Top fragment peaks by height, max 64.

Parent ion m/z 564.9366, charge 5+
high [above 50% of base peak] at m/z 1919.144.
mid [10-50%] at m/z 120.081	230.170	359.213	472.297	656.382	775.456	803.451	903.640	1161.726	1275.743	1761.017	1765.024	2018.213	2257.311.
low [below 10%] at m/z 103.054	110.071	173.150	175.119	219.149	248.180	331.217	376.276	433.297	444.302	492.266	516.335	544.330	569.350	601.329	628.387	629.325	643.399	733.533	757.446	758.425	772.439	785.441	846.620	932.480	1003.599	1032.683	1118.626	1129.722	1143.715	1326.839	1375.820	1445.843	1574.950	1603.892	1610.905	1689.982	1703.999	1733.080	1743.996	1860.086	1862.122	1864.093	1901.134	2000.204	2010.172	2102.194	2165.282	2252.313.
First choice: (tmt)-ELPSFVGEK(tmt)VDEEGLK(tmt)K(tmt)
ID confidence: 0.99
Other possibilities: n/a
Theoretical neutral mass: 2819.6456 Da
Precursor mass error: +0.4 ppm
Bond coverage: 15 of 16
Taxon: Homo sapiens
Residues whose order the peaks leave open: V10-D11
Explained peaks: {"376.276": "y(1)", "733.533": "y(2)", "846.620": "y(3)", "903.640": "y(4)", "1032.683": "y(5)", "1161.726": "y(6)", "1375.820": "y(8)", "1733.080": "y(9)", "1862.122": "y(10)", "1919.144": "y(11)", "2018.213": "y(12)", "2165.282": "y(13)", "2252.313": "y(14)", "359.213": "b(1)", "472.297": "b(2)", "569.350": "b(3)", "656.382": "b(4)", "803.451": "b(5)", "1445.843": "b(9)", "1143.715": "y(6)-H2O", "1901.134": "y(11)-H2O", "2000.204": "y(12)-H2O", "785.441": "b(5)-H2O", "331.217": "a(1)", "444.302": "a(2)", "628.387": "a(4)", "775.456": "a(5)", "544.330": "int. GEK(tmt)", "643.399": "int. VGEK(tmt)", "120.081": "immonium F", "230.170": "intact tag"}

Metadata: Sample origin: Homo sapiens. Experimental condition: material: esophageal biopsy; multiplexed: Barrett's esophagus, paired adjacent normal and non-Barrett's control biopsies. Digested with trypsin. Data were collected on Q Exactive HF-X. Multiply charged fragments may be listed at their singly charged m/z, since the data were charge-deconvoluted.